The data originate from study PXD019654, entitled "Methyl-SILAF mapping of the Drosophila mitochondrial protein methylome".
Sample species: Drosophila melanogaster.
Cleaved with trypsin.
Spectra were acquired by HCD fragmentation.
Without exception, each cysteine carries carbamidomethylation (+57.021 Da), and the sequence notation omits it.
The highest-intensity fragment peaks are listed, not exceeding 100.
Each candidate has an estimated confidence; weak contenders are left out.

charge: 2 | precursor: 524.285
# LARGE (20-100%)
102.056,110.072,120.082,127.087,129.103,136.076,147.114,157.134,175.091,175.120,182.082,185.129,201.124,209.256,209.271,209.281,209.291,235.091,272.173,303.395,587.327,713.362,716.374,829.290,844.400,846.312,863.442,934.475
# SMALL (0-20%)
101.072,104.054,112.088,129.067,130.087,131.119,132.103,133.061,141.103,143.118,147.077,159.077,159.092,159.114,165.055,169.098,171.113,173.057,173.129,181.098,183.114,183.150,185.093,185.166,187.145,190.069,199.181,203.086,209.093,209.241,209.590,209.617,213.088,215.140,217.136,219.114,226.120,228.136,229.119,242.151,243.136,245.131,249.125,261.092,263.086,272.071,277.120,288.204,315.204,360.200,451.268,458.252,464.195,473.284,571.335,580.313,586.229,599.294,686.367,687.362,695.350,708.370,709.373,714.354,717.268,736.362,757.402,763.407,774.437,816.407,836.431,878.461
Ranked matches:
  IAFENLANR (secure)
PTMs: none; Formula: C46H74N14O14; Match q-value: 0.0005; Species: Drosophila melanogaster; Order not shown by the fragments: A7-N8
Identified fragments: E immonium (102.056), R-17 immonium (112.088), F immonium (120.082), a2 (157.134), y1 (175.120), b2 (185.129), y3 (360.200), y4 (473.284), y5 (587.327), y6 (716.374), y7 (863.442), y8 (934.475)